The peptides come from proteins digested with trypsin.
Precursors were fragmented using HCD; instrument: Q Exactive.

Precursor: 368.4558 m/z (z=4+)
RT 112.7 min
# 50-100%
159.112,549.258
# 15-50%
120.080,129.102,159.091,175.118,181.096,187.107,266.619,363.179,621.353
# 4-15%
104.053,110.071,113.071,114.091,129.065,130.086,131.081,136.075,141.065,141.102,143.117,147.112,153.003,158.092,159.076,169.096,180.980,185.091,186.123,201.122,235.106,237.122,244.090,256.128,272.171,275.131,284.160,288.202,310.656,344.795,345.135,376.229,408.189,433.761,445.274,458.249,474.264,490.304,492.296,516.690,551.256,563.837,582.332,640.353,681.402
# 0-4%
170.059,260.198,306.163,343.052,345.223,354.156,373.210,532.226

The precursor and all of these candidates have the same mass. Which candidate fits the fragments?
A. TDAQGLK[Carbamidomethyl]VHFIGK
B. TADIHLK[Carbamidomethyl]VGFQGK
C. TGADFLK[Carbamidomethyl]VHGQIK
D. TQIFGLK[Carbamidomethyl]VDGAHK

TGADFLK[Carbamidomethyl]VHGQIK (C). In terms of matched b and y ions, the counts are 3 for A, 1 for B, 12 for C and 2 for D.

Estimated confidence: 90%
Peak labels: immonium H at 110.071 | immonium F at 120.080 | y1-18 at 129.102 | y1-17 at 130.086 | a2 at 131.081 | b2-18 at 141.065 | y1 at 147.112 | b2 at 159.076 | int. GAD at 244.090 | y2 at 260.198 | b4 at 345.135 | y9^3 at 376.229 | y7^2 at 433.761 | y4 at 445.274 | y8^2 at 490.304 | y9^2 at 563.837 | y5 at 582.332 | y10^2 at 621.353 | y6 at 681.402